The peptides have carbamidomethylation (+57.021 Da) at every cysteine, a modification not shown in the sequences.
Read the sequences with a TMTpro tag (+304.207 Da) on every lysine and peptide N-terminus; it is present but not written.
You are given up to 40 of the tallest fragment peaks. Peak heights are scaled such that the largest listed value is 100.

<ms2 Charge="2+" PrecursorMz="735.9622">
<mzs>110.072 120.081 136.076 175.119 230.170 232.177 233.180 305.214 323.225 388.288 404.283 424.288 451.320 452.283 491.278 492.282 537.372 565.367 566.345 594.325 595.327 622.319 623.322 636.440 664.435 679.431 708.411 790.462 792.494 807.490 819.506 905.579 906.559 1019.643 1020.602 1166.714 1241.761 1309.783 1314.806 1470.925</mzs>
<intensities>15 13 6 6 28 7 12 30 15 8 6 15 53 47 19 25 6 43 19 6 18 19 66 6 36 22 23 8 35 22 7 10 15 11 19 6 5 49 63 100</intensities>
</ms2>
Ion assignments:
451.32 → y1
566.35 → y2
679.43 → y3
807.49 → y4
906.56 → y5
1019.64 → y6
452.28 → b1
565.37 → b2
664.44 → b3
792.49 → b4
905.58 → b5
1020.60 → b6
790.46 → y4-NH3
424.29 → a1
537.37 → a2
636.44 → a3
1470.93 → precursor
120.08 → imm. F
305.21 → intact tag
Matches: {"FLVQIDK": 0.99}
Modifications: only the fixed ones
Chemical formula: C57[13C]14H117N11[15N]4O17
Calculated monoisotopic mass: 1469.9103 Da
Precursor mass error: -0.3 ppm
Explained intensity: 55%
From protein: Protein O-glucosyltransferase 1 isoform X1 (POGLUT1, A0A9F2KVW9)
Protein positions: 35-41
Taxon: Python bivittatus
Stretches of unproven order: none

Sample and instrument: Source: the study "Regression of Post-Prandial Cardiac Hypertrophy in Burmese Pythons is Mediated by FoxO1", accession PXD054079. Taxonomy: Python bivittatus. Conditions of this sample: material: heart ventricle tissue; mixed: pooled feeding timepoints (TMT multiplex). The protease here was trypsin. Data acquired on Q Exactive HF-X. These are deconvoluted peaks, so an ion of higher charge, the precursor included, can appear at its 1+ m/z.